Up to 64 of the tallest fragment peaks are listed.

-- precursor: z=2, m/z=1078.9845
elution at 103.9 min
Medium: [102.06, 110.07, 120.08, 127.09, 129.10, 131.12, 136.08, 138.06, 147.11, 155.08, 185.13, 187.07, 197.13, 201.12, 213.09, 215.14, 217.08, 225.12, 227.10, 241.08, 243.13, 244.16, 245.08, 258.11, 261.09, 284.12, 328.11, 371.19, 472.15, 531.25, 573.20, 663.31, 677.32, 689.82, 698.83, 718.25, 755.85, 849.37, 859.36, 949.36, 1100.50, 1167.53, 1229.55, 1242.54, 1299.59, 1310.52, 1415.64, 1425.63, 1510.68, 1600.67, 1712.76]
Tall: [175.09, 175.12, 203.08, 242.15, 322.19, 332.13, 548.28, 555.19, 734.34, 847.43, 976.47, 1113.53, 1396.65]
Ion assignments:
- y1, 175.12
- y2, 322.19
- y4, 548.28
- y5, 677.32
- y6, 734.34
- y7, 847.43
- y8, 976.47
- y9, 1113.53
- y11, 1299.59
- y12, 1396.65
- y12^2, 698.83
- y13, 1510.68
- y13^2, 755.85
- y15, 1712.76
- b2, 203.08
- b3, 332.13
- b12, 1310.52
- y4-17, 531.25
- y12-18^2, 689.82
- a2, 175.09
- int. PG-28, 127.09
- int. PG, 155.08
- int. GE, 187.07
- int. IS, 201.12
- int. EI-28, 215.14
- int. EI-18, 225.12
- int. EP, 227.10
- int. EI, 243.13
- int. ME, 261.09
- int. PGE, 284.12
- int. PGEHEL, 663.31
- imm. E, 102.06
- imm. H, 110.07
- imm. F, 120.08
Likeliest peptide: AMEISDNPGEHELGEPEFR
Conf.: 99%
Competing matches: none in contention
Mods: none
Molecular formula: C91H137N25O34S
Calculated mass: 2155.9480 Da
Error: +3.0 ppm
Share of listed intensity explained: 66%
From protein: Adipocyte enhancer-binding protein 1 (AEBP1, Q8IUX7)
Species: Homo sapiens
Observed mass: 2155.954 Da

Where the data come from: This sample is of Homo sapiens origin. Fragmentation mode: HCD.